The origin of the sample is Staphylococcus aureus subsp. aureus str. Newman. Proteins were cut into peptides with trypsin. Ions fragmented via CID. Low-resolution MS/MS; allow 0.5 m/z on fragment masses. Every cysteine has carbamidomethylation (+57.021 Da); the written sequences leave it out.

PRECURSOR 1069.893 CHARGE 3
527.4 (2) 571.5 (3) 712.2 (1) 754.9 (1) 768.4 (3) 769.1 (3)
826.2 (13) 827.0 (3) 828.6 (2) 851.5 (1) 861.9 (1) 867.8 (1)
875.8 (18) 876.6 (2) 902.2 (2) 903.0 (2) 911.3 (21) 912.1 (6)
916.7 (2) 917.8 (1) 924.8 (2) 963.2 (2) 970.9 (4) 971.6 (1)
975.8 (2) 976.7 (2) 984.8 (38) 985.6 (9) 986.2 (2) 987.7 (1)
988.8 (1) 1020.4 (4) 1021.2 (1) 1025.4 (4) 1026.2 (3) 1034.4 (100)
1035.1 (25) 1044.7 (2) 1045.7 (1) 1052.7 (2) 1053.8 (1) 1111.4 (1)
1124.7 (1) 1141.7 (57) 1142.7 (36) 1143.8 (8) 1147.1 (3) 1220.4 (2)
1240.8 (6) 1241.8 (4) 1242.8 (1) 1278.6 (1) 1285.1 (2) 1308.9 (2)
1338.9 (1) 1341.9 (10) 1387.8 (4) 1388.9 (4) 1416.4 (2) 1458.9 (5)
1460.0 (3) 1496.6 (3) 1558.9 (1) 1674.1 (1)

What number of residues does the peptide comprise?
Residue count: 29.

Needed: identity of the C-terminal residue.
Lysine, symbol K.

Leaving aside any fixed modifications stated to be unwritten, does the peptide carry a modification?
No, nothing to report.

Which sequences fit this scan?
* DTLIRHDVNEDNIDVAFVPGAFEIPLVAK	high

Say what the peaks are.
1034.4 is b(18)++, 1141.7 is y(11)+, 984.8 is b(17)++, 1142.7 is y(11)+ isotope, 911.3 is b(16)++, 875.8 is b(15)++, 826.2 is b(14)++, 1240.8 is y(12)+, 1458.9 is y(14)+, 1388.9 is y(13)+ isotope, 1241.8 is y(12)+ isotope, 1387.8 is y(13)+, 1460.0 is y(14)+ isotope, 1496.6 is y(27)++, 768.4 is b(13)++

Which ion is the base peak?
Ion: b(18)++. m/z: 1034.4. Corresponds to the first 18 residues (DTLIRHDVNEDNIDVAFV), charge 2+.

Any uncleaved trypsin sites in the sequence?
1 skipped, after R5.

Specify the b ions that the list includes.
b13, b14, b15, b16, b17 and b18.

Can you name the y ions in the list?
y11, y12, y13, y14 and y27.